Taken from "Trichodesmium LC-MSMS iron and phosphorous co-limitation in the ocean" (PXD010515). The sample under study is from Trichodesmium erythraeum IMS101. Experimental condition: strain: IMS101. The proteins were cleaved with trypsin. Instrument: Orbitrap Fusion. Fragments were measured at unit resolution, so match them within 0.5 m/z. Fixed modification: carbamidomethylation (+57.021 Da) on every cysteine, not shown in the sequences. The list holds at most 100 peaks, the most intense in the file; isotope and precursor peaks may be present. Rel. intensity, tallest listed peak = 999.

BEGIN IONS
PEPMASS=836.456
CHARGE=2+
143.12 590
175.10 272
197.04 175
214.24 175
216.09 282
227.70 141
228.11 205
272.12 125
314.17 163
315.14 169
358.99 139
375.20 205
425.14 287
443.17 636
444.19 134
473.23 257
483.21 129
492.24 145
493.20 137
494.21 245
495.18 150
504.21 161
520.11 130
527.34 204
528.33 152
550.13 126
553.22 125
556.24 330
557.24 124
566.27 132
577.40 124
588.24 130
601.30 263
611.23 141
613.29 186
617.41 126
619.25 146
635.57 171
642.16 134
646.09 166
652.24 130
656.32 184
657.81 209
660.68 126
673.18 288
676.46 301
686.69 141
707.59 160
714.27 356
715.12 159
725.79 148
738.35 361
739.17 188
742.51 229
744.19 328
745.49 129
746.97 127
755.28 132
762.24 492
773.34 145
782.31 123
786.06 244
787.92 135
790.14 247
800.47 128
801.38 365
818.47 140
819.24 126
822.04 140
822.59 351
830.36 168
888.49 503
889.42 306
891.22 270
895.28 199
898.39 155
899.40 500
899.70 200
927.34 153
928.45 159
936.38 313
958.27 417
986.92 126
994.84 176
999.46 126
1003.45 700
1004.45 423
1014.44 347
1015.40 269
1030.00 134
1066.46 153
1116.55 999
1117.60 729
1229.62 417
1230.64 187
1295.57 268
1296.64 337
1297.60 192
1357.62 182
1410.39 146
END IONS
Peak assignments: y4 473.23 | y5 601.30 | y10 1116.55 | y11 1229.62 | b2 228.11 | b4 443.17 | b5 556.24 | b4-H2O 425.14 | b6-H2O 652.24 | a3 314.17 | b4 13C 444.19 | b5 13C 557.24 | y10 13C 1117.60 | y11 13C 1230.64
Proposed sequence: QVNTINSLNSQVNIK
How sure: 0.80
Precursor neutral mass: 1670.897 Da